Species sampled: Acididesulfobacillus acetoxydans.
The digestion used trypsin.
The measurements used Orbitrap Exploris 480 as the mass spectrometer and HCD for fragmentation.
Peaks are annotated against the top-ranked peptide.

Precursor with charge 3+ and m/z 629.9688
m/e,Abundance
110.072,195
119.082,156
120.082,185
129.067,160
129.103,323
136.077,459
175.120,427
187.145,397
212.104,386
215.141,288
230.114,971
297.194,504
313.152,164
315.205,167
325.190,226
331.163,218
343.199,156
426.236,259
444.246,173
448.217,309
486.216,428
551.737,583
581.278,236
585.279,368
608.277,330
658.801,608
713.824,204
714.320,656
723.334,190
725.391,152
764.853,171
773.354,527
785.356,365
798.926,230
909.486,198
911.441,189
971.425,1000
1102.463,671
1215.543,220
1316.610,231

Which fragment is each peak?
175.120,y1
448.217,y4
585.279,y5
714.320,y6
785.356,y7
971.425,y9
486.216,y9++
1102.463,y10
551.737,y10++
1215.543,y11
608.277,y11++
1316.610,y12
658.801,y12++
773.354,y14++
129.067,b2
230.114,b3
343.199,b4
444.246,b5
713.824,y13-H2O++
212.104,b3-H2O
325.190,b4-H2O
426.236,b5-H2O
315.205,a4
187.145,internal TL-CO
215.141,internal TL
313.152,internal TQT-H2O
331.163,internal TQT
110.072,imm. H

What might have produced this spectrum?
1. AGTLTQTLMGEAEHSADR: firm, 99%

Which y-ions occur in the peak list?
y1, y4, y5, y6, y7, y9, y10, y11, y12 and y14.

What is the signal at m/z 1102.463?
m/z 1102.463 is y10: the last 10 residues (MGEAEHSADR), charge 1+.

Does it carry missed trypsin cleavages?
Count: 0.

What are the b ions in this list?
b2, b3, b4 and b5.